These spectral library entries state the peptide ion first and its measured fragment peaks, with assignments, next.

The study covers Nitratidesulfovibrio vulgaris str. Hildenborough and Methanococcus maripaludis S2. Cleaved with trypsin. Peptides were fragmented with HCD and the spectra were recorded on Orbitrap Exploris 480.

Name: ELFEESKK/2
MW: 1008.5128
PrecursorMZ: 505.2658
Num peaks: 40
102.055 65 a1
120.081 542 imm(F)
129.102 858 y1-H2O
130.087 77 y1-NH3
136.076 271
147.113 157 y1
175.119 126
197.129 233
215.139 588 a2
216.136 99 SK internal
225.124 75 b2-H2O
243.135 156 b2
244.165 69
248.161 63
249.123 62 FE-CO internal
275.207 66 y2
277.119 135 FE internal
362.240 172 y3
372.195 82 b3-H2O
383.241 78
384.201 305 y6++
391.754 137
440.744 84 y7++
473.274 77 y4-H2O
487.262 66
491.283 287 y4
496.257 806 precursor-H2O++
497.289 206
552.847 172
553.346 265
602.322 156
609.862 63
610.360 433
610.860 895
620.326 425 y5
674.910 187
749.384 63 y6-H2O
765.475 135
767.394 999 y6
880.477 111 y7
Posterior probability: 99%

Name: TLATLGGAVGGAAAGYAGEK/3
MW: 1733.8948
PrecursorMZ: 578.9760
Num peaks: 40
110.072 168
115.087 149 AA-CO internal
120.081 271
129.103 427 y1-H2O
143.082 156 AA internal
143.119 190
175.120 147
186.089 154 GGA internal
187.145 640 a2
199.181 436
215.140 410 b2
227.176 135
303.178 261
333.179 192 y3
402.248 214
404.217 234 y4
473.288 246
562.274 130
567.276 160 y5
588.312 516
593.326 137
622.324 151
624.302 999 y6
639.840 174
667.379 246 b8-H2O
685.391 293 b8
690.361 373
695.338 778 y7
701.399 174
707.381 238
745.881 196
746.372 146
748.901 159
749.399 185
754.883 845
757.908 227
766.374 559 y8
837.408 136 y9
894.437 246 y10
951.458 738 y11
Posterior probability: 99%

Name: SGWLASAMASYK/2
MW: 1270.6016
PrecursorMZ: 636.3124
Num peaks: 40
101.072 60
129.103 82 y1-H2O
147.113 102 y1
159.092 999 imm(W)
168.078 61
186.089 166
187.088 195
244.109 88 GW internal
248.161 123
254.152 58
272.179 99
282.147 187
299.173 249
310.176 88 y2
325.189 123
331.142 640 b3
353.183 331
361.246 109
397.209 129 y3
424.220 207
444.227 88 b4
468.246 98 y4
547.348 83
599.285 116 y5
618.385 162
627.877 696
670.325 131 y6
719.433 452
757.358 505 y7
813.499 67
814.509 69
828.395 961 y8
832.518 470
903.557 450
941.481 544 y9
974.593 457
983.602 61
1007.586 67
1087.686 90
1144.689 88
Posterior probability: 99%

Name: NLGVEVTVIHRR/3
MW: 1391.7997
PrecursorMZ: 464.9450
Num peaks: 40
110.072 41 imm(H)
120.081 30
129.103 110
136.076 52
155.119 58
172.073 46
175.120 108 y1
183.114 86
200.140 376 a2
215.140 142
228.135 106 b2
243.135 121
285.158 60 b3
286.139 34 GVE internal
376.206 32
380.198 40
408.209 53
408.709 79
428.262 38
430.257 140
440.780 109 y7++
453.592 95
502.286 72
505.301 170 y8++
554.836 103 y9++
561.338 34
563.804 128
564.341 29 y4-NH3
573.332 160
583.346 999 y10++
585.322 41
619.286 47
639.889 64 y11++
641.846 37
644.881 199
686.423 218
764.463 36 y6-NH3
815.468 111
816.448 77
817.416 30
Posterior probability: 99%